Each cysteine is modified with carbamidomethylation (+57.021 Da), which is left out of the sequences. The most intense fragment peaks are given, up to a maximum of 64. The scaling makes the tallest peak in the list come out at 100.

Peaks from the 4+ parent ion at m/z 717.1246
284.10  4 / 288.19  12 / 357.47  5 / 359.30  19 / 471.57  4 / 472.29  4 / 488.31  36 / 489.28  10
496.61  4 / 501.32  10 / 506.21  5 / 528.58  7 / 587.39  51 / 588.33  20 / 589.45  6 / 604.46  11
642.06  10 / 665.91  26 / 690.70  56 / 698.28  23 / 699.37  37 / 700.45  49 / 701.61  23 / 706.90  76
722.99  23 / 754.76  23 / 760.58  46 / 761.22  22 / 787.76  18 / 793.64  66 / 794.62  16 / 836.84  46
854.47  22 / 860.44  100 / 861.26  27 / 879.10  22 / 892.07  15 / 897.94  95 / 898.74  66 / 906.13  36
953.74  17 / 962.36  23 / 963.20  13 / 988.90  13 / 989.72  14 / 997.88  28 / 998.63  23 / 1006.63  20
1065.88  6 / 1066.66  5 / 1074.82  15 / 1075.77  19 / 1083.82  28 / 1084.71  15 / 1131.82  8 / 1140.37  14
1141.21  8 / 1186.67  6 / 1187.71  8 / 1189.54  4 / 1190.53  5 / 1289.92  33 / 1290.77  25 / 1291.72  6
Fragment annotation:
ion	m/z
y2 +IR	288.19
y3 +A	359.30
y4 +E	488.31
y5 +V	587.39
y6 +L	700.45
y9++ +LAK[Carbamyl]	528.58
y16++	879.10
b17++	906.13
b18++ +L	962.36
b19++ +A	997.88
b20++ +K[Carbamyl]	1083.82
b20+++	722.99
b21++ +L	1140.37
b21+++	760.58
b22++ +V	1189.54
b22+++	793.64
b23+++ +E	836.84
b24++ +A	1289.92
b24+++	860.44
b25+++ +I	897.94
b18-H2O++	953.74
b20-H2O++	1074.82
y4 isotope	489.28
y5 isotope	588.33
y6 isotope	701.61
Peptide: TCTTVAFTQVNSEDKGALAK[Carbamyl]LVEAIR (0.40)
Observed mass: 2864.469 Da

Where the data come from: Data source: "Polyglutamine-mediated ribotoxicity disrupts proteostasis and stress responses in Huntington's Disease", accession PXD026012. Species in the dataset: Homo sapiens and Mus musculus. Recorded for this sample: method: CID, ion trap MS/MS peak list (MaxQuant). Enzymatic digestion was performed using trypsin. Low-resolution MS/MS; allow 0.5 m/z on fragment masses.